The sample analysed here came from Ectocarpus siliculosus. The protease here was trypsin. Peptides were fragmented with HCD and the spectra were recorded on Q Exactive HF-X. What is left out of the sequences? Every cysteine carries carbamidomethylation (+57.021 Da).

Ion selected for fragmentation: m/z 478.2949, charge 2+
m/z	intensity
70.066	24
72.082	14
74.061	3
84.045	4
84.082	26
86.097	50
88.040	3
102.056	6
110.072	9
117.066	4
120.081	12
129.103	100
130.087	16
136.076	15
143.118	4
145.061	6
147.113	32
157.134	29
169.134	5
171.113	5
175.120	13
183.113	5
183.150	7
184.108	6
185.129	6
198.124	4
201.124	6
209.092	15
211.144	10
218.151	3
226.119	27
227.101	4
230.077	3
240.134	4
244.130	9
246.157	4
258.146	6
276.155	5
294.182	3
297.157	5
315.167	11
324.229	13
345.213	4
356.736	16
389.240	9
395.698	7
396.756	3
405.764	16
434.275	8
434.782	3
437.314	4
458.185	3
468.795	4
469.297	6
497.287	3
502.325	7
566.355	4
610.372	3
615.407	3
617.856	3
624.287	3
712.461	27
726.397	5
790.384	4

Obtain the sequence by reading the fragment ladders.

Precursor m/z 478.2949, charge 2+, neutral mass 954.575 Da.

Reading from the C-terminal end, the y series starts at water plus a proton (19.018):
y1 147.113: +128.095 = K
y2 276.155: +129.042 = E
y3 389.240: +113.085 = L/I
y4 502.325: +113.085 = L/I
y5 615.407: +113.082 = L/I
y6 712.461: +97.054 = P
Intact peptide (MH+) less the final y ion: 243.12 = possibly D + K, or R + S (order not shown)

Reading, N- to C-terminus: {243.12}PLLLEK (unresolved stretches are given as masses). Any L could be I.

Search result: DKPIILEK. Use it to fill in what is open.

- DK: calculated 243.122, observed 243.12
Peptide mass: 954.575 Da (calculated).

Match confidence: 0.99
Marked peaks: [(70.066, "immonium P"), (84.045, "immonium E-H2O"), (84.082, "immonium K-NH3"), (86.097, "immonium L/I"), (88.040, "a1"), (102.056, "immonium E"), (129.103, "y1-H2O"), (130.087, "y1-NH3"), (147.113, "y1"), (226.119, "b2-H2O"), (227.101, "b2-NH3"), (244.130, "b2"), (258.146, "y2-H2O"), (276.155, "y2"), (324.229, "internal-PII"), (356.736, "y6²⁺"), (389.240, "y3"), (437.314, "internal-PIIL"), (502.325, "y4"), (566.355, "internal-PIILE"), (615.407, "y5"), (712.461, "y6")]